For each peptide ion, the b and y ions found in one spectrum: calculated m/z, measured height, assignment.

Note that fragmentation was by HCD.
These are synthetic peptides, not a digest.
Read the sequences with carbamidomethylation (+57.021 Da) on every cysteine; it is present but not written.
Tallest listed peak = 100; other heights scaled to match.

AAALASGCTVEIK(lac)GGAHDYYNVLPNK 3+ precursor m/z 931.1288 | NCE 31
	143.081|27 b2
	147.113|12 y1
	214.119|90 b3
	261.156|8 y2
	327.203|7 b4
	358.208|100 y3
	471.293|20 y4
	563.282|2 y9 2+
	684.404|11 y6
	695.841|5 y12 2+
	803.372|5 b9
	824.410|22 y14 2+
	902.440|1 b10
	945.473|16 y16 2+
	1010.531|1 y8
	1031.483|3 b11
	1045.531|5 y18 2+
	1125.557|12 y9
	1154.057|12 y20 2+
	1217.589|3 b23 2+
	1262.616|3 y10
	1323.137|1 b25 2+
	1325.152|2 y24 2+
	1344.683|3 b13
	1447.696|9 y13
	1647.812|9 y14
	1760.897|1 y15

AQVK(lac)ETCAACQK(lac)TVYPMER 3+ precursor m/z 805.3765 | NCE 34
	175.119|30 y1
	200.103|41 b2
	266.631|5 y4 2+
	299.171|14 b3
	304.162|5 y2
	499.287|9 b4
	532.255|100 y4
	628.330|9 b5
	695.318|75 y5
	729.378|6 b6
	794.387|45 y6
	860.406|6 b14 2+
	889.408|3 b7
	895.434|74 y7
	1095.550|37 y8
	1223.609|15 y9

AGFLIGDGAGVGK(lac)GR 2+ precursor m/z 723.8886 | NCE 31
	129.066|5 b2
	175.119|14 y1
	232.140|12 y2
	276.134|75 b3
	389.218|42 b4
	432.257|4 y3
	489.278|24 y4
	502.302|4 b5
	559.324|1 b6
	586.325|1 y12 2+
	588.346|5 y5
	636.833|1 b14 2+
	645.368|27 y6
	716.405|8 y7
	773.426|44 y8
	859.431|2 b10
	888.453|14 y9
	945.475|100 y10
	958.499|1 b11
	1058.559|51 y11
	1171.643|10 y12
	1215.637|1 b13

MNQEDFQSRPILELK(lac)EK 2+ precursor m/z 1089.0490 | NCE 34
	147.113|45 y1
	246.091|28 b2
	276.155|66 y2
	374.149|28 b3
	476.271|100 y3
	503.192|18 b4
	589.356|72 y4
	618.219|26 b5
	718.398|23 y5
	765.287|16 b6
	780.443|42 y12 2+
	831.482|23 y6
	1041.619|39 y8
	1136.479|55 b9
	1284.752|33 y10
	1346.616|24 b11
	1412.811|20 y11
	1459.700|24 b12
	1588.742|85 b13
	1701.827|34 b14
	1803.949|20 y14
	1932.007|16 y15

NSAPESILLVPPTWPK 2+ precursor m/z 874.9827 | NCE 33
	147.113|5 y1
	202.082|20 b2
	244.166|13 y2
	273.119|14 b3
	430.245|5 y3
	531.293|2 y4
	586.247|2 b6
	628.345|7 y5
	699.331|1 b7
	725.398|100 y6
	812.415|2 b8
	824.466|15 y7
	937.551|8 y8
	1050.635|10 y9
	1163.719|2 y10
	1250.751|2 y11
	1476.846|2 y13

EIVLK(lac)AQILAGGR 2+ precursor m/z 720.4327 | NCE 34
	175.119|10 y1
	232.140|2 y2
	243.134|37 b2
	289.162|13 y3
	342.202|27 b3
	360.199|17 y4
	455.286|3 b4
	473.283|21 y5
	493.293|2 y9 2+
	549.835|1 y10 2+
	586.367|15 y6
	655.403|2 b5
	714.426|31 y7
	726.440|1 b6
	785.463|100 y8
	854.498|1 b7
	985.579|65 y9
	1098.663|53 y10
	1197.731|22 y11

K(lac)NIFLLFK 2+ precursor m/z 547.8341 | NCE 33
	147.113|88 y1
	294.181|100 y2
	315.166|83 b2
	407.265|53 y3
	428.250|47 b3
	520.349|36 y4
	575.319|12 b4
	667.418|51 y5
	688.403|15 b5
	780.502|44 y6
	894.545|48 y7

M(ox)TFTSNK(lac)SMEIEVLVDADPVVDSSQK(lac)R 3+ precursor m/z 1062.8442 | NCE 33
	175.119|39 y1
	544.291|15 y9 2+
	677.358|29 y5
	792.385|15 y6
	891.453|28 y7
	1087.574|100 y9
	1202.601|30 y10
	1245.513|25 b10
	1273.638|17 y11
	1358.597|13 b11
	1388.665|28 y12

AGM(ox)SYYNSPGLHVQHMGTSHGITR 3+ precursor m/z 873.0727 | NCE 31
	175.119|100 y1
	276.101|38 b3
	363.133|11 b4
	386.209|32 y7 2+
	446.272|6 y4
	526.197|2 b5
	548.769|3 y10 2+
	612.799|22 y11 2+
	647.780|2 b12 2+
	662.333|2 y12 2+
	670.363|7 y6
	689.260|10 b6
	697.314|57 b13 2+
	730.862|2 y13 2+
	815.915|18 y15 2+
	828.432|32 y8
	864.442|41 y16 2+
	907.958|30 y17 2+
	964.979|13 y18 2+
	974.427|12 b18 2+
	1046.511|58 y19 2+
	1096.532|2 y10
	1128.042|6 y20 2+
	1171.558|4 y21 2+
	1224.590|53 y11
	1323.659|13 y12
	1393.620|20 b13
	1521.679|11 b14

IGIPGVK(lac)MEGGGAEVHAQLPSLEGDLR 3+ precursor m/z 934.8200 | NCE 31
	171.113|22 b2
	175.119|22 y1
	202.119|1 y3 2+
	284.197|14 b3
	288.203|89 y2
	369.231|1 b7 2+
	403.230|3 y3
	438.271|6 b5
	460.251|20 y4
	668.354|8 y12 2+
	717.889|12 y13 2+
	737.456|2 b7
	782.410|6 y14 2+
	846.439|4 y16 2+
	874.950|1 y17 2+
	886.463|100 y8
	903.461|27 y18 2+
	967.982|9 y19 2+
	997.539|1 b9
	999.547|23 y9
	1033.502|15 y20 2+
	1054.560|1 b10
	1111.582|9 b11
	1127.605|22 y10
	1133.560|50 y21 2+
	1183.094|2 y22 2+
	1198.643|20 y11
	1211.605|9 y23 2+
	1260.132|24 y24 2+
	1314.671|1 b26 2+
	1335.702|10 y12
	1434.770|3 y13
	1563.812|3 y14

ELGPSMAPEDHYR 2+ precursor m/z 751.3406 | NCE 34
	175.119|60 y1
	243.134|100 b2
	338.182|23 y2
	397.208|5 b4
	475.241|50 y3
	484.240|6 b5
	590.268|33 y4

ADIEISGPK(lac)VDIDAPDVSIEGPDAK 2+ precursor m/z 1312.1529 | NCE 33
	218.150|20 y2
	300.155|41 b3
	429.198|73 b4
	430.230|21 y4
	487.251|88 y5
	542.282|12 b5
	616.294|35 y6
	629.314|8 b6
	729.378|19 y7
	816.410|52 y8
	915.478|29 y9
	969.489|10 y18 2+
	983.504|8 b9
	1030.505|8 y10
	1127.558|100 y11
	1198.595|53 y12
	1313.622|50 y13
	1426.706|18 y14
	1541.733|51 y15
	1640.801|16 y16

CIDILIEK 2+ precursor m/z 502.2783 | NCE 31
	147.113|27 y1
	251.665|1 y4 2+
	274.122|22 b2
	276.155|36 y2
	365.721|1 y6 2+
	389.149|23 b3
	389.239|29 y3
	615.317|5 b5
	615.408|14 y5
	728.401|1 b6
	730.435|100 y6
	843.519|11 y7
	857.444|1 b7